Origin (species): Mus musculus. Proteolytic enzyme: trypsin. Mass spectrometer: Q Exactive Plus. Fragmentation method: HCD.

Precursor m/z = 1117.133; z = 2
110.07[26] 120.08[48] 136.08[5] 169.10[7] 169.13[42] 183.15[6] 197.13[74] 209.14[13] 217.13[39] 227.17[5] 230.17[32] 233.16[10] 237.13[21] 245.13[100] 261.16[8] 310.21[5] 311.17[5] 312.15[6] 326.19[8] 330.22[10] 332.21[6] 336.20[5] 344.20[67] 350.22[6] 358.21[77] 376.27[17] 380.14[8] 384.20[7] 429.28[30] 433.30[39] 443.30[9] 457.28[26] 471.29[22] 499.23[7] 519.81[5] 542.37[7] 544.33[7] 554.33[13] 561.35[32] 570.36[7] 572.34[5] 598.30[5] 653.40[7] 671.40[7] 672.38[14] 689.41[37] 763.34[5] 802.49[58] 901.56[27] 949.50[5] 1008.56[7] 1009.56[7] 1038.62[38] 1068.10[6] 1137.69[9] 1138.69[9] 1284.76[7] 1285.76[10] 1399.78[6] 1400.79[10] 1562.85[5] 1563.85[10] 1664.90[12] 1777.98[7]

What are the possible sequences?
1. VPFILTYDFVHVIQQGK[TMT6plex] (0.99)

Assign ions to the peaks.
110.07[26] [Imm-H] 120.08[48] [Imm-F] 136.08[5] [Imm-Y] 169.10[7] [?] 169.13[42] [a2] 183.15[6] [?] 197.13[74] [b2] 209.14[13] [int VH-CO] 217.13[39] [int PF-CO] 227.17[5] [int IL] 230.17[32] [whole tag] 233.16[10] [int FI-CO] 237.13[21] [int VH] 245.13[100] [int PF] 261.16[8] [int FI] 310.21[5] [?] 311.17[5] [?] 312.15[6] [?] 326.19[8] [b3-H2O] 330.22[10] [?] 332.21[6] [?] 336.20[5] [int VHV] 344.20[67] [b3] 350.22[6] [int HVI] 358.21[77] [int PFI] 376.27[17] [y1] 380.14[8] [int TYD] 384.20[7] [int FVH] 429.28[30] [a4] 433.30[39] [y2] 443.30[9] [?] 457.28[26] [b4] 471.29[22] [int PFIL] 499.23[7] [int DFVH] 519.81[5] [?] 542.37[7] [a5] 544.33[7] [y3-NH3] 554.33[13] [?] 561.35[32] [y3] 570.36[7] [b5] 572.34[5] [int PFILT] 598.30[5] [?] 653.40[7] [b6-H2O] 671.40[7] [b6] 672.38[14] [y4-NH3] 689.41[37] [y4] 763.34[5] [?] 802.49[58] [y5] 901.56[27] [y6] 949.50[5] [b8] 1008.56[7] [?] 1009.56[7] [?] 1038.62[38] [y7] 1068.10[6] [?] 1137.69[9] [y8] 1138.69[9] [y8 iso1] 1284.76[7] [y9] 1285.76[10] [y9 iso1] 1399.78[6] [y10] 1400.79[10] [y10 iso1] 1562.85[5] [y11] 1563.85[10] [y11 iso1] 1664.90[12] [?] 1777.98[7] [?]

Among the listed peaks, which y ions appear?
y1, y2, y3, y4, y5, y6, y7, y8, y9, y10 and y11.

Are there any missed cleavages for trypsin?
No.